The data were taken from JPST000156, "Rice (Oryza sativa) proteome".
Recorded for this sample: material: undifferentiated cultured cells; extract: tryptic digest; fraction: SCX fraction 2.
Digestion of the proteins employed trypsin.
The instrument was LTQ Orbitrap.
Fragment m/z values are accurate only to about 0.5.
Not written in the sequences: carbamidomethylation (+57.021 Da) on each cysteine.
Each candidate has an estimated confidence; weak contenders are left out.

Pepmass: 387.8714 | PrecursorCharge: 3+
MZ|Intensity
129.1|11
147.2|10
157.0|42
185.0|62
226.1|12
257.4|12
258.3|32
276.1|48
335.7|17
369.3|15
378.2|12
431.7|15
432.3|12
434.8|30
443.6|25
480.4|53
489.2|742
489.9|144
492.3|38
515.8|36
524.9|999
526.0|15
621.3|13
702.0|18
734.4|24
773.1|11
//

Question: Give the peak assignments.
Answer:
  157.0 a2
  185.0 b2
  276.1 y2
  434.8 b8-H2O++
  443.6 b8++
  480.4 y8-H2O++
  489.2 y8++
  492.3 y4
  515.8 y9-H2O++
  524.9 y9++
  621.3 y5
  734.4 y6

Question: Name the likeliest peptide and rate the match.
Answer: LADKLESEEK (confidence 99%)

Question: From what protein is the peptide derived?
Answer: Heat shock 70 kDa protein BIP1 (BIP1, Q6Z7B0), residues 588 to 597 (not unique: other genes encoding it, 1).